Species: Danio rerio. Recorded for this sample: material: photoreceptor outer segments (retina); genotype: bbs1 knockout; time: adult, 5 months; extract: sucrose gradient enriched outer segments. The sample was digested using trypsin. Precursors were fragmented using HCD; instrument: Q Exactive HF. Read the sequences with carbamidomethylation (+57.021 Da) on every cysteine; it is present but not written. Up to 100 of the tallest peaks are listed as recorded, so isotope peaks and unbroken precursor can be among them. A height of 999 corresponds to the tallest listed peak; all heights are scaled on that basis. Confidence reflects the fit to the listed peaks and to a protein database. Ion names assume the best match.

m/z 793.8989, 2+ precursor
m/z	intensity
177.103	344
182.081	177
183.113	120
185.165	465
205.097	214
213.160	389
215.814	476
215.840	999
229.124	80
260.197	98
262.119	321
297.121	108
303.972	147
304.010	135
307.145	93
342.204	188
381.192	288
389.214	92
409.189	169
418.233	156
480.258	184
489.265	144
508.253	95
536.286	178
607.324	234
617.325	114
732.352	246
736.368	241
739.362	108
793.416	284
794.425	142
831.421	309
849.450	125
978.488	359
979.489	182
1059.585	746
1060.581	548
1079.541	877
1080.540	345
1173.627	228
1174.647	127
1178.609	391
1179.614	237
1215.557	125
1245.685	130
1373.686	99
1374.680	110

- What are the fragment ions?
  418.23 = y4, 489.27 = y5 +A, 617.33 = y6 +Q, 732.35 = y7 +D, 831.42 = y8 +V, 978.49 = y9 +F, 1079.54 = y10 +T, 1178.61 = y11 +V, 205.10 = b2 +GF, 262.12 = b3 +G, 409.19 = b4 +F, 508.25 = b5 +V, 177.10 = a2, 381.19 = a4, 480.26 = a5, 979.49 = y9 isotope, 1080.54 = y10 isotope, 1179.61 = y11 isotope

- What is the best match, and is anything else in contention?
    GFGFVTFVDQAGVDK	high
Probably mixed in: IVEANPLLEAFGNAK (2+, m/z 793.43): 213.16 = b2, 342.20 = b3, 389.21 = y4, 536.29 = y5, 607.32 = y6, 736.37 = y7, 849.45 = y8, 1059.59 = y10, 1173.63 = y11